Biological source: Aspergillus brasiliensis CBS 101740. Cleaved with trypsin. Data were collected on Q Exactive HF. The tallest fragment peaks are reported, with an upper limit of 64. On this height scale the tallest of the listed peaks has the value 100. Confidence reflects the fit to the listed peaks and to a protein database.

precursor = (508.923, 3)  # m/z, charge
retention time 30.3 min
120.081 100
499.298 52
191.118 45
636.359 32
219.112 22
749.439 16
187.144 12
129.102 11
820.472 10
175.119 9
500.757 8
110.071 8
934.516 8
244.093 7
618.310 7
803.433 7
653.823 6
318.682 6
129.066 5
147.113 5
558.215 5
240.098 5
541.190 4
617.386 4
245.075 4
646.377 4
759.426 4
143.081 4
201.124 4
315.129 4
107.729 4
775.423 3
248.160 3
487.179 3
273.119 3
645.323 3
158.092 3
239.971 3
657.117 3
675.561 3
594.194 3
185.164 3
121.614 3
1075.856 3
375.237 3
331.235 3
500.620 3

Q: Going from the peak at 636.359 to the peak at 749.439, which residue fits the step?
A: The separation is 113.080, consistent with leucine or isoleucine (L/I) at residue mass 113.084.

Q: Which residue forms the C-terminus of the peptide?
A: R = arginine.

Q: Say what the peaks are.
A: y1 175.119; y4 499.298; y5 636.359; y5^2 318.682; y6 749.439; y7 820.472; y8 934.516; y11^2 618.310; y12^2 653.823; b2 219.112; y1-NH3 158.092; y12-NH3^2 645.323; a2 191.118; int(AG) 129.066; int(AA) 143.081; int(EN) 244.093; int(DE) 245.075; int(ENA) 315.129; H immonium 110.071; F immonium 120.081

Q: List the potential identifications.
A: FAAGDENAIHPNIR [very strong]

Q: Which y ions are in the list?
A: y1, y4, y5, y6, y7, y8, y11 and y12.